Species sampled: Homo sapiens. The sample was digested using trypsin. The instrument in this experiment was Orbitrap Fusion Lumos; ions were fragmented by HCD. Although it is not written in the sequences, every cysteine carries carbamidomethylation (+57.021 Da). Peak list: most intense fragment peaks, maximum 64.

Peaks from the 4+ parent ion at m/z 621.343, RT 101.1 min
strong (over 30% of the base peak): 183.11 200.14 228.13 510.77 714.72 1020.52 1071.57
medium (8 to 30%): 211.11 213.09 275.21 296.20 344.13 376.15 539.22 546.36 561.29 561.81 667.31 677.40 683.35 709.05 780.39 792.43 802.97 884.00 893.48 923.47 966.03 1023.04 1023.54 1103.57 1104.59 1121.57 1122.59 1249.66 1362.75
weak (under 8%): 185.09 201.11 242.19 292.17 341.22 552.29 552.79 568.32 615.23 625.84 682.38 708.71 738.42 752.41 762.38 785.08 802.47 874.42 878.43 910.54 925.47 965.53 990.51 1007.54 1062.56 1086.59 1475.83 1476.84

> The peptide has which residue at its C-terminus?
That is lysine (K).

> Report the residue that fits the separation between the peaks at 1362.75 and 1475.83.
The gap equals 113.08 and corresponds to leucine or isoleucine (L/I), which has a residue mass of 113.08.

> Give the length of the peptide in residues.
21 amino acid residues.

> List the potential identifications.
LNLPDYYKIIKTPMDMGTIKK 99%

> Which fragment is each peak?
275.21,y(2) +KK
546.36,y(5) +GTI
677.40,y(6) +M
792.43,y(7) +D
923.47,y(8) +M
1020.52,y(9) +P
510.77,y(9) 2+
1121.57,y(10) +T
561.29,y(10) 2+
1249.66,y(11) +K
1362.75,y(12) +I
1475.83,y(13) +I
738.42,y(13) 2+
802.47,y(14) 2+ +K
884.00,y(15) 2+ +Y
965.53,y(16) 2+ +Y
1023.04,y(17) 2+ +D
1071.57,y(18) 2+ +P
714.72,y(18) 3+
752.41,y(19) 3+ +L
228.13,b(2) +LN
341.22,b(3) +L
1062.56,y(18)-H2O 2+
211.11,b(2)-NH3
1103.57,b(9)-NH3
200.14,a(2)
185.09,PD-CO internal
213.09,PD internal
242.19,KI internal
292.17,YK internal
344.13,PMD internal
376.15,PDY internal
539.22,PDYY internal
568.32,YYKI internal
667.31,PDYYK internal
780.39,PDYYKI internal
802.97,y(14) 2+ isotope
966.03,y(16) 2+ isotope
1023.54,y(17) 2+ isotope
1476.84,y(13) isotope

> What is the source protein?
Bromodomain-containing protein 4 (BRD4, O60885), residues 92 to 112.

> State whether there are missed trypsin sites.
3 missed, following K8, K11 and K20.

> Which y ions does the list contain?
y2, y5, y6, y7, y8, y9, y10, y11, y12, y13, y14, y15, y16, y17, y18 and y19.